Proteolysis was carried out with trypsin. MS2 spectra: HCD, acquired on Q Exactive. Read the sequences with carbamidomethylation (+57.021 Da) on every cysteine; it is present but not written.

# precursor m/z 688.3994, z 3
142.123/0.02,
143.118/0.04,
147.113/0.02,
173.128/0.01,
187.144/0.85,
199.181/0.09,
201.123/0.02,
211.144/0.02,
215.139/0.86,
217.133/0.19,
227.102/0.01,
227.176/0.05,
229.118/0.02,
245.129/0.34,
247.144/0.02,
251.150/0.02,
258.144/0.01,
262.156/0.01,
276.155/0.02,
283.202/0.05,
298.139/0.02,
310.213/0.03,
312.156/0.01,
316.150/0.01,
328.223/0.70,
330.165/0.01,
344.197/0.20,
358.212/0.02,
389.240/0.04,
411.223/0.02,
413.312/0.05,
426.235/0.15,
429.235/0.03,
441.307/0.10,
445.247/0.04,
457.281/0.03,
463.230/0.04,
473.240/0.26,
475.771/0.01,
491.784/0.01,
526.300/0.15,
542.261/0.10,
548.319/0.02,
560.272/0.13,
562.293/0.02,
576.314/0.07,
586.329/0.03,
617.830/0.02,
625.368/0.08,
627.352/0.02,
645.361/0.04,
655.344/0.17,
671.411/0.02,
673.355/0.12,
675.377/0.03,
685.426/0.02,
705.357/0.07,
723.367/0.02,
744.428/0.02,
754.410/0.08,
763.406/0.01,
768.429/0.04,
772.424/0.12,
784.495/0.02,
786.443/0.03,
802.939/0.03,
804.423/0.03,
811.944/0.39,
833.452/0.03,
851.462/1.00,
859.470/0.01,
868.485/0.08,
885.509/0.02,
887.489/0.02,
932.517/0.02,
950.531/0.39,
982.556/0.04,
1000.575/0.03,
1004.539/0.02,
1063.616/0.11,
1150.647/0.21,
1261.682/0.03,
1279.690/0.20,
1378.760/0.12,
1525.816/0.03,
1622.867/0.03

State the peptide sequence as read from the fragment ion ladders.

The neutral mass of the precursor (m/z 688.3994, 3+) is 2062.176 Da.

y-ion series, C-terminus onward, starting at 19.018 (water plus a proton):
y1 147.113: +128.095 = K
y2 276.155: +129.042 = E
y3 389.240: +113.085 = L/I
y4 526.300: +137.060 = H
y5 625.368: +99.068 = V
y6 754.410: +129.042 = E
y7 851.462: +97.052 = P
y8 950.531: +99.069 = V
y9 1063.616: +113.085 = L/I
y10 1150.647: +87.031 = S
y11 1279.690: +129.043 = E
y12 1378.760: +99.070 = V
y13 1525.816: +147.056 = F
y14 1622.867: +97.051 = P
The gap from the last y ion to the whole peptide (MH+) is 440.32, which corresponds to an unresolved gap

b-ion series, N-terminus onward, starting at 1.007 (a proton):
b2 215.139: +214.132 = perhaps L/I + T (order unknown)
b3 328.223: +113.084 = L/I
b4 441.307: +113.084 = L/I
b6 685.426: +244.119 = perhaps F + P, or L/I + M (order unknown)
b7 784.495: +99.069 = V
b9 1000.575: +216.080 = perhaps D + T, or E + S (order unknown)

Reading, N- to C-terminus: [gap 214.132]LLPFVESLVPEVHLEK (unresolved stretches are given as masses). Mass does not tell L from I, so L stands for either.

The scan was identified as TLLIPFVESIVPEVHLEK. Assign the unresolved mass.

- TL: calculated 214.132, observed 214.132
Peptide mass: 2062.171 Da (calculated).

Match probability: 99%
Explained peaks:
- 851.462: y7
- 215.139: b2
- 187.144: a2
- 328.223: b3
- 811.944: y14^2
- 950.531: y8
- 245.129: internal PF
- 473.240: internal PFVE
- 1150.647: y10
- 344.197: internal PFV
- 1279.690: y11
- 217.133: internal PF-28
- 526.300: y4
- 426.235: y7^2
- 560.272: internal PFVES
- 1378.760: y12
- 673.355: internal PFVESI
- 1063.616: y9
- 441.307: b4
- 199.181: internal LL-28
- 868.485: y15^2
- 625.368: y5
- 754.410: y6
- 705.357: internal PEVHLE
- 576.314: internal PEVHL
- 413.312: a4
- 227.176: internal LL
- 463.230: internal PEVH
- 982.556: b9-18
- 389.240: y3
- 457.281: internal IPFV
- 1261.682: y11-18
- 1525.816: y13
- 802.939: y14-18^2
- 833.452: y7-18
- 310.213: b3-18
- 1622.867: y14
- 1000.575: b9
- 429.235: internal VESI
- 276.155: y2
- 229.118: internal VE
- 885.509: b16-18^2
- 784.495: b7
- 147.113: y1
- 251.150: internal HL
- 358.212: internal IPF
- 685.426: b6
- 298.139: internal VES-18
- 932.517: y8-18
- 201.123: internal SI
- 247.144: internal FV
- 211.144: internal IP
- 312.156: internal ESI-18
- 173.128: internal SI-28
- 258.144: y2-18
- 316.150: internal VES
- 330.165: internal ESI
- 475.771: y8^2
- 227.102: internal PE